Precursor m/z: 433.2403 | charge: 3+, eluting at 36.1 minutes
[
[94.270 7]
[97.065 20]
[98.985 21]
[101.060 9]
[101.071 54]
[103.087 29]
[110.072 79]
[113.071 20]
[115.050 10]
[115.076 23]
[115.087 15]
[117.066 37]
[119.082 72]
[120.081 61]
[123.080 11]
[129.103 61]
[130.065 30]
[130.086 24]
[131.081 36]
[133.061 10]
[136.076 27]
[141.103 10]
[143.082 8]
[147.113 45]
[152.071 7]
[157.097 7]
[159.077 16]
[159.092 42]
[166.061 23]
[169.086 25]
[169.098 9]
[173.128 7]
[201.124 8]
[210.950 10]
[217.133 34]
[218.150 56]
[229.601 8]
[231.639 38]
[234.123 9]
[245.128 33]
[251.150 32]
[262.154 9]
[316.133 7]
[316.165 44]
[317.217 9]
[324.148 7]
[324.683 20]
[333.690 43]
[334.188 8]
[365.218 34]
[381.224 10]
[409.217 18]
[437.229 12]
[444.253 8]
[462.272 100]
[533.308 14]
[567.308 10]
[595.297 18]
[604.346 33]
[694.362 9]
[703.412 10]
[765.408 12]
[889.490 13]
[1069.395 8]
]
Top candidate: GTIHWVAAPFAK, confident, 99%
Mods: none
Calculated monoisotopic mass: 1296.6979 Da
Share of listed intensity explained: 62%
Bonds covered: 9 of 11
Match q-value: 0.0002
Order taken from the database: G1-T2, I3-H4
Peak labels: 110.072 (imm(H)), 115.087 (internal-AA-CO), 120.081 (imm(F)), 129.103 (y(1)-H2O), 130.086 (y(1)-NH3), 131.081 (a(2)), 141.103 (internal-AP-CO), 143.082 (internal-AA), 147.113 (y(1)), 159.077 (b(2)), 159.092 (imm(W)), 169.098 (internal-AP), 201.124 (y(2)-NH3), 217.133 (internal-PF-CO), 218.150 (y(2)), 231.639 (y(4)²⁺), 245.128 (internal-PF), 251.150 (internal-IH), 316.165 (internal-APF), 324.148 (internal-HW), 365.218 (y(3)), 381.224 (a(4)), 409.217 (b(4)), 437.229 (internal-IHW), 462.272 (y(4)), 533.308 (y(5)), 567.308 (b(11)-H2O²⁺), 595.297 (b(5)), 604.346 (y(6)), 694.362 (b(6)), 703.412 (y(7)), 765.408 (b(7)), 889.490 (y(8))

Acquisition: Species in the dataset: Anaerostipes caccae and Pseudoramibacter alactolyticus. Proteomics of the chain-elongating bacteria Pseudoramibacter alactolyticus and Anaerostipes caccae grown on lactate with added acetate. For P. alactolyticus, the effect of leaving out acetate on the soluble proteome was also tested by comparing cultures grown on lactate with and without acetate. The sample: material: cells; time: mid-exponential phase. The proteins underwent trypsin digestion. The peptide ions were fragmented by HCD; the mass spectrometer was Q Exactive.